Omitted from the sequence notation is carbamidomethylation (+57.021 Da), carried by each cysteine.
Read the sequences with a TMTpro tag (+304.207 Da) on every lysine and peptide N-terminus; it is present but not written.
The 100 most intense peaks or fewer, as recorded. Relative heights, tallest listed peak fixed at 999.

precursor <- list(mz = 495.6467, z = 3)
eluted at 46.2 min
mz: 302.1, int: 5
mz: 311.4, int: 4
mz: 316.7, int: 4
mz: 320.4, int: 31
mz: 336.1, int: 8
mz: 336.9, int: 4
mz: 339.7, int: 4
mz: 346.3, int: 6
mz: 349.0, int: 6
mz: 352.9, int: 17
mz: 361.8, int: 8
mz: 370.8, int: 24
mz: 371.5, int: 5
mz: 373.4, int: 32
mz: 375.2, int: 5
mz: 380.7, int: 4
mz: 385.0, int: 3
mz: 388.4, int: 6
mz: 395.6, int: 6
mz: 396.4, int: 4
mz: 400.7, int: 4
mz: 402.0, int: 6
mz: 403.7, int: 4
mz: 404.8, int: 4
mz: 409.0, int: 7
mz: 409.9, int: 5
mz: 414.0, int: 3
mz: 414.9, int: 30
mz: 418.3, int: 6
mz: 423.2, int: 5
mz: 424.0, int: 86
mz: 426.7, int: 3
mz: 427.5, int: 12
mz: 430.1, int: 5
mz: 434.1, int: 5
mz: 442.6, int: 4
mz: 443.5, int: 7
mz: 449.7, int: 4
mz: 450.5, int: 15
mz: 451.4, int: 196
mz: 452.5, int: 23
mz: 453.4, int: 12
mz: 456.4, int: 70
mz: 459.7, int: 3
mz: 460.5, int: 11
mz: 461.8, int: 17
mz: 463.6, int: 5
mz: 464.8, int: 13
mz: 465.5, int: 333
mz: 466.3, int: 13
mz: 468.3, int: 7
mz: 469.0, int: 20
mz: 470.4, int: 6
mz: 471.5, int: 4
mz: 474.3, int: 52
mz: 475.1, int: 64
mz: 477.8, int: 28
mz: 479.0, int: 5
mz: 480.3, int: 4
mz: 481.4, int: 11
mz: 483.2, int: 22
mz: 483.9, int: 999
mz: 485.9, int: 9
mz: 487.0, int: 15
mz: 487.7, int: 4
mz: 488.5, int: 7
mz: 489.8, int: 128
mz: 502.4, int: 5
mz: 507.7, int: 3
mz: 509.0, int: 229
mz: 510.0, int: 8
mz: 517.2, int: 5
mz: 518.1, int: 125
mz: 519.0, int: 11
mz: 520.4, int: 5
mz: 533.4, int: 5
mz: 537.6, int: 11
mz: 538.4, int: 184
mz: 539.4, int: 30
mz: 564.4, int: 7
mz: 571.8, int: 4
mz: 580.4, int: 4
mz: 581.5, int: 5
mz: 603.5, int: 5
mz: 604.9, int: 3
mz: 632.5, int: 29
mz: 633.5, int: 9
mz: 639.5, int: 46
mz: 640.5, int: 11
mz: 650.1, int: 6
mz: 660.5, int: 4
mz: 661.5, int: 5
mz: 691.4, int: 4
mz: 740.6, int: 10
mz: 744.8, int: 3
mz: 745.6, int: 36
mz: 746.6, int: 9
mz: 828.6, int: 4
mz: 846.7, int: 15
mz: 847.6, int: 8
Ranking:
* EVVLTTSK	99%
PTMs: only the fixed ones
Formula: C54[13C]14H119N11[15N]4O20
Intensity explained: 49%
Cleavages seen: 5 of 7
Source protein: Diacylglycerol kinase zeta (DGKZ, Q13574)
Species: Homo sapiens
Residues whose order the peaks leave open: E1-V3
Labelled peaks: y1 at 451.4, y2 at 538.4, y3 at 639.5, y3++ at 320.4, y4++ at 370.8, b3 at 632.5, b4 at 745.6, b4++ at 373.4, b5++ at 424.0, b6++ at 474.3, b5-H2O++ at 414.9, b6-H2O++ at 465.5, b7-H2O++ at 509.0, b7++ or y7-NH3++ at 518.1, prec-H2O+++ at 489.8, y1 13C at 452.5, y2 13C at 539.4, b3 13C at 633.5, y3 13C at 640.5, b4 13C at 746.6

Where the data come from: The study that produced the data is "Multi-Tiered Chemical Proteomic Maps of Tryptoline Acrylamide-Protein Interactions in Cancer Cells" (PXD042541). Sample organism: Homo sapiens. Recorded for this sample: strain: Ramos; material: cells. Digested with trypsin. Fragmentation technique: CID. The fragment scans are low resolution (about ±0.5 m/z).